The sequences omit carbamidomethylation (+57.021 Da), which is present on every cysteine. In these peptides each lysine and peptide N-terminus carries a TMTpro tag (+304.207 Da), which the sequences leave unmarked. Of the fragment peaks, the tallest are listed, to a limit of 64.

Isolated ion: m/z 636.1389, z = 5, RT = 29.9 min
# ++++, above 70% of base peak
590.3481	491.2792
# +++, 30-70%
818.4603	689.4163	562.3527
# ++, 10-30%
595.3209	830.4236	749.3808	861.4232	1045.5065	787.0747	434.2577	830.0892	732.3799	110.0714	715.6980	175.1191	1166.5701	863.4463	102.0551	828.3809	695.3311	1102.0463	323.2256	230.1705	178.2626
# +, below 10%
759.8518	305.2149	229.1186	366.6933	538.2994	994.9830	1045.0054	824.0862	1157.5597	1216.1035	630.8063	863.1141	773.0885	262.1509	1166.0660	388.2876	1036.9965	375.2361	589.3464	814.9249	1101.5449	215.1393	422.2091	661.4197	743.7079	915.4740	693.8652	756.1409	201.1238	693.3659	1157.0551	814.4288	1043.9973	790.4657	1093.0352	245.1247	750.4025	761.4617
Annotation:
y1 +R 175.1191
y2 +S 262.1509
y3 +I 375.2361
y4 +Y 538.2994
y5 +G 595.3209
y6 +H 732.3799
y6 2+ 366.6933
y7 +E 861.4232
y10 2+ +RQD 630.8063
y11 2+ +E 695.3311
y12 2+ +E 759.8518
y13 2+ +H 828.3809
y15 3+ +GK 715.6980
y16 3+ +T 749.3808
y17 3+ +I 787.0747
y18 3+ +E 830.0892
y19 3+ +V 863.1141
b1 +E 434.2577
b2 +G 491.2792
b3 +V 590.3481
b4 +V 689.4163
b5 +E 818.4603
b9 2+ 761.4617
y2-NH3 245.1247
y7-H2O 2+ 422.2091
a3 562.3527
a4 661.4197
a5 790.4657
internal IS 201.1238
internal IT 215.1393
internal VE 229.1186
imm. E 102.0551
imm. H 110.0714
tag ion 305.2149
y18 3+ isotope 830.4236
y19 3+ isotope 863.4463
Best candidate: EGVVEITGKHEERQDEHGYISR, probability 99%
Modified residues: only the fixed ones
Theoretical neutral mass: 3175.6507 Da
Precursor mass error: +2.3 ppm
Share of listed intensity explained: 78%
Bond coverage: 18 of 21
Protein match: Heat shock protein beta-1 (Hspb1, P14602)
Position in protein: 119-140
Precursor neutral mass: 3175.658 Da
Order not shown by the fragments: G8-K9, R13-D15

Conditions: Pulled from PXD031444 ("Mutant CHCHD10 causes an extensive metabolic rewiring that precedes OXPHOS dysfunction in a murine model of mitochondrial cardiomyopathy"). Species sampled: Mus musculus. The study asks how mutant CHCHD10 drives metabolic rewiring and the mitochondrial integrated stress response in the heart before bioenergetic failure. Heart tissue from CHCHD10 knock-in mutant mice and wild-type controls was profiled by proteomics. The sample: material: heart. Proteins were digested with trypsin. Acquisition details: instrument Orbitrap Fusion Lumos, fragmentation HCD.